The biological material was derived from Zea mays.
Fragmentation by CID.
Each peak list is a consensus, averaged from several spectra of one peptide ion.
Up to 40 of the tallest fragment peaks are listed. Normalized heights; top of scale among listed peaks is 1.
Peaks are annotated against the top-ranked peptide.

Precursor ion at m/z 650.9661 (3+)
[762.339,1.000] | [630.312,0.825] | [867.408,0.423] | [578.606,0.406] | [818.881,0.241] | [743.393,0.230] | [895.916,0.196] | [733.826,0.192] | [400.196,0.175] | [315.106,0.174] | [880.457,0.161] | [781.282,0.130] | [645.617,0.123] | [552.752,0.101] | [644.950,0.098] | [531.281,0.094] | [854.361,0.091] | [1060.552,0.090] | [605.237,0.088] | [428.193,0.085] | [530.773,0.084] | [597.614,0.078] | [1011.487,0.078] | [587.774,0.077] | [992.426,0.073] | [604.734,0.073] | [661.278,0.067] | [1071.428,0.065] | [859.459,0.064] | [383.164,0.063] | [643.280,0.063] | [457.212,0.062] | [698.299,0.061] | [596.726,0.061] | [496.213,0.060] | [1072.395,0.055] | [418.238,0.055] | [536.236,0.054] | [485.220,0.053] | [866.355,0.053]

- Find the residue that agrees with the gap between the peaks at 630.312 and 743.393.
  For a gap of 113.081, the match is leucine or isoleucine (L/I), with residue mass 113.084.

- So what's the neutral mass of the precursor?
  1949.876 Da, calculated as (m/z − 1.00728) × 3.

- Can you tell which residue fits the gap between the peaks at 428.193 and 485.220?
  Observed difference: 57.027. Matching residue: glycine (G). Residue mass: 57.021.

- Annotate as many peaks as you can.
  * 418.24 = y3 +RDK
* 630.31 = y5 +PD
* 743.39 = y6 +I
* 880.46 = y7 +H
* 1011.49 = y8 +M
* 587.77 = y9^2 +Y
* 733.83 = y11^2 +YE
* 762.34 = y12^2 +G
* 818.88 = y13^2 +I
* 867.41 = y14^2 +P
* 578.61 = y14^3
* 895.92 = y15^2 +G
* 597.61 = y15^3
* 315.11 = b3 +C(+57.02)GP
* 428.19 = b4 +I
* 485.22 = b5 +G
* 1071.43 = b9
* 604.73 = b10^2 +H
* 661.28 = b11^2 +I
* 643.28 = y10-H2O^2
* 400.20 = a4
* 457.21 = a5
* 644.95 = parent-H2O^3
* 605.24 = b10^2 isotope

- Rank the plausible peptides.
  #1 C(+57.02)GPIGYEYMHIPDRDK (prob. 99%)